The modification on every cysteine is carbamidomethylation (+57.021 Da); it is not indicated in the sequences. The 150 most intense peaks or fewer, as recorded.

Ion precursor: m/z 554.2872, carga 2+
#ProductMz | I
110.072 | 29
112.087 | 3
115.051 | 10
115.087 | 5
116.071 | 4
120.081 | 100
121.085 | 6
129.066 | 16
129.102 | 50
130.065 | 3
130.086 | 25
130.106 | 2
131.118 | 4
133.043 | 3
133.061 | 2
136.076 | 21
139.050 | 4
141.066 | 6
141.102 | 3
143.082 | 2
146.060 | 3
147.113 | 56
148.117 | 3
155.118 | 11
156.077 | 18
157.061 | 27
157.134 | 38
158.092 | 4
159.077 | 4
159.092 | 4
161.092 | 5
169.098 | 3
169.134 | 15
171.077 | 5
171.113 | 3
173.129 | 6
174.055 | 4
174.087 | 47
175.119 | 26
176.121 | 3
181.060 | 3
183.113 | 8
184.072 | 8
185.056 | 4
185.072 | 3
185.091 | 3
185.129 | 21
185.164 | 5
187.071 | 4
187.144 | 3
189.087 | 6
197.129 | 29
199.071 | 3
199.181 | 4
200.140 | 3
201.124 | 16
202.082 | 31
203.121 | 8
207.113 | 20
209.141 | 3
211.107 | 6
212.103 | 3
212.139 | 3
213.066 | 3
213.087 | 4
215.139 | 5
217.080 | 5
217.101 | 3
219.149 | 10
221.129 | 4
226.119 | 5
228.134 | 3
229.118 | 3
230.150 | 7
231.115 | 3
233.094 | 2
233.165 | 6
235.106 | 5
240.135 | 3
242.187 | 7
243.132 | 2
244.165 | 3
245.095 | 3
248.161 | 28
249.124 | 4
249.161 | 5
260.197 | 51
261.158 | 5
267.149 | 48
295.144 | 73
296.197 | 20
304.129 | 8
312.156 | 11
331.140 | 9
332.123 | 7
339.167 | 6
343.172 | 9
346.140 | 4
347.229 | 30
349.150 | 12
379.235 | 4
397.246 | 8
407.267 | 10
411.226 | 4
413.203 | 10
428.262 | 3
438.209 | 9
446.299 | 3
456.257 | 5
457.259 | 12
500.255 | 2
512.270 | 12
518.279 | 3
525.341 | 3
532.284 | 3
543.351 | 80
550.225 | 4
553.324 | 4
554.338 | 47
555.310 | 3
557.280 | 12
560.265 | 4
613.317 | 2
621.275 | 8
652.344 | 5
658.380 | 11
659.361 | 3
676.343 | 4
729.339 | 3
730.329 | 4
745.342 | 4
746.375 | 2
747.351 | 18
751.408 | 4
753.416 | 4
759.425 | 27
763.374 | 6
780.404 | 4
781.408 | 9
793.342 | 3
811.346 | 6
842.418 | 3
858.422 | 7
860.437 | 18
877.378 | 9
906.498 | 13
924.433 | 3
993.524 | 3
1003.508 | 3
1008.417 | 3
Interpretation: NSFTDPVVTK
Confidence: high, 99%
Elemental formula: C49H78N12O17 | Precursor error: -0.8 ppm | Intensity explained: 38% | Backbone bonds with an ion: 9 of 9 | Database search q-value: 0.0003 | Order not fixed by the main ion series: none
Fragment assignments:
y1: 147.11
y2: 248.16
y3: 347.23
y4: 446.30
y5: 543.35
y6: 658.38
y7: 759.43
y8: 906.50
y9: 993.52
b2: 202.08
b3: 349.15
y1-H2O: 129.10
y1-NH3: 130.09
y2-H2O: 230.15
y5-H2O: 525.34
b2-H2O: 184.07
b2-NH3: 185.06
b3-H2O: 331.14
b3-NH3: 332.12
a2: 174.09
internal-PVV: 296.20
internal-DPV: 312.16
internal-PVVT: 397.25
internal-DPVV: 411.23
internal-TDPV: 413.20
F immonium: 120.08
F immonium iso1: 121.09
y1-H2O iso1: 130.11
y1 iso1: 148.12
y2 iso1: 249.16

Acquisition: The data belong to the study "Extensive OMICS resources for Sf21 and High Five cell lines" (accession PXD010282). Organisms in this study: Spodoptera frugiperda and Trichoplusia ni. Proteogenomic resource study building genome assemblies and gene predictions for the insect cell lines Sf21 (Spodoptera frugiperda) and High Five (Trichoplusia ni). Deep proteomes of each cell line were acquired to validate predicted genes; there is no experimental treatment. Recorded for this sample: strain: Sf21; material: cells; extract: tryptic peptides, high pH reversed-phase prefractionated; method: MaxQuant Andromeda peak list, HCD FTMS. Proteins were proteolysed with trypsin. Where isotope peaks gave a fragment's charge, it was converted to its singly charged m/z.